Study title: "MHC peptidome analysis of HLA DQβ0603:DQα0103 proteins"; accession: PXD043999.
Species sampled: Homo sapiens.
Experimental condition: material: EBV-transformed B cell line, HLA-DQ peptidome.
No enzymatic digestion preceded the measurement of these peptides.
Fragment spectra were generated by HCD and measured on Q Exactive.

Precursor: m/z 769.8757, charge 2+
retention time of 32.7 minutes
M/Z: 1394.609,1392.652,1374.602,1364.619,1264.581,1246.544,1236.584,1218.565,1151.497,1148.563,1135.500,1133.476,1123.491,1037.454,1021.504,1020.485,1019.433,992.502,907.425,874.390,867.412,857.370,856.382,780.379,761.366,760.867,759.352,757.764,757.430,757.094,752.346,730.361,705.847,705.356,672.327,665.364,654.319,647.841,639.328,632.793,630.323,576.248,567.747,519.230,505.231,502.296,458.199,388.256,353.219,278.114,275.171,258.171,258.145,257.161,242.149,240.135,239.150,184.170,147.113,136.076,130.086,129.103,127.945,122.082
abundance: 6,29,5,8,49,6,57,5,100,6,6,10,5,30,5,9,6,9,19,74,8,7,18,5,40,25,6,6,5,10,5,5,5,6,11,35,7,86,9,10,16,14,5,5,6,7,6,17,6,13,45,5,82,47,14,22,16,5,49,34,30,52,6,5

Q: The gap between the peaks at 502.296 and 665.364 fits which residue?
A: Spacing 163.068 -> tyrosine (Y), residue mass 163.063.

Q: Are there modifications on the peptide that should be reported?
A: No, there is none to report.

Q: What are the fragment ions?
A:
m/z 147.113: y1+
m/z 275.171: y2+
m/z 388.256: y3+
m/z 502.296: y4+
m/z 665.364: y5+
m/z 867.412: y7+
m/z 647.841: y11++
m/z 705.356: y12++
m/z 458.199: b4+
m/z 672.327: b6+
m/z 874.390: b8+
m/z 1037.454: b9+
m/z 519.230: b9++
m/z 1151.497: b10+
m/z 576.248: b10++
m/z 1264.581: b11+
m/z 632.793: b11++
m/z 129.103: y1-H2O+
m/z 130.086: y1-NH3+
m/z 257.161: y2-H2O+
m/z 258.145: y2-NH3+
m/z 639.328: y11-NH3++
m/z 654.319: b6-H2O+
m/z 856.382: b8-H2O+
m/z 857.370: b8-NH3+
m/z 1019.433: b9-H2O+
m/z 1133.476: b10-H2O+
m/z 1236.584: a11+
m/z 760.867: p-H2O++
m/z 761.366: p-NH3++
m/z 242.149: int. IQ
m/z 278.114: int. YN
m/z 136.076: imm(Y)

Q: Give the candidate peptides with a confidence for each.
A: EDGRTLSDYNIQK
Confidence: very high
Other contenders: none

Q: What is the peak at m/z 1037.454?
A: m/z 1037.454 is labelled b9+, which refers to the first 9 residues (EDGRTLSDY), charge 1+.

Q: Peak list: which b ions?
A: b4, b6, b8, b9, b10 and b11.

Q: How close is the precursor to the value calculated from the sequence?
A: Against the calculated m/z of 769.8759, the error is -0.3 ppm.